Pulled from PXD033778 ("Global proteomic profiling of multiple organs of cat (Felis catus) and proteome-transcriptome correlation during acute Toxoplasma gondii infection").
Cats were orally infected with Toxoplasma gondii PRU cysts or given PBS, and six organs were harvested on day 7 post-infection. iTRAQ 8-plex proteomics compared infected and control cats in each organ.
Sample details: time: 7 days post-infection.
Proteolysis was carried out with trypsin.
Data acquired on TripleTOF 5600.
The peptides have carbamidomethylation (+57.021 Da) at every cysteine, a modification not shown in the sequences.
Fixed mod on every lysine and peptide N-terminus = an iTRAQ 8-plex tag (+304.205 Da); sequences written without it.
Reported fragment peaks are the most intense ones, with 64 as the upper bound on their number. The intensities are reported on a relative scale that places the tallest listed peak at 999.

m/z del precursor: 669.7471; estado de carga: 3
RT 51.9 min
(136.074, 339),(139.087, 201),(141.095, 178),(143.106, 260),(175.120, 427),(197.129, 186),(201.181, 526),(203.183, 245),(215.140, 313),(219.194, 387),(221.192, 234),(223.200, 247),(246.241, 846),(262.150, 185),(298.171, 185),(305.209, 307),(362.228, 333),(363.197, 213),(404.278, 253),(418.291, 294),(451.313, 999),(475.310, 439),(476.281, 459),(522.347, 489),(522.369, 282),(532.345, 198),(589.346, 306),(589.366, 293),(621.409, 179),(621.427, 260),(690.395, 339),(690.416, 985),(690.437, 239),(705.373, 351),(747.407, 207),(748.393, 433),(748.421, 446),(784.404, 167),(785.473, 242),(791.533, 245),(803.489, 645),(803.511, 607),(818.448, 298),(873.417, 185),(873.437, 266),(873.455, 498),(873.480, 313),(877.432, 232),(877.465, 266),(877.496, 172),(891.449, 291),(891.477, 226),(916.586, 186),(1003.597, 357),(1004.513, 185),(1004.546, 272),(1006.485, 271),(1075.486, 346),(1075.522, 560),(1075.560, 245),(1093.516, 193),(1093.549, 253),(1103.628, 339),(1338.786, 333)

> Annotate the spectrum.
451.313 (y1 +K), 522.347 (y2 +A), 621.427 (y3 +V), 791.533 (y5 +GI), 404.278 (b1 +V), 705.373 (b4 +GED), 891.477 (b6 +VS), 1004.546 (b7 +L), 1103.628 (b8 +V), 873.455 (b6-H2O)

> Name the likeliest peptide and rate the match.
VGEDVSLVLGIVAK (prob. 99%)

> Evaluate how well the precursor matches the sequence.
Calculated m/z 669.7485 implies an error of -2.1 ppm.

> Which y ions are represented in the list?
y1, y2, y3 and y5.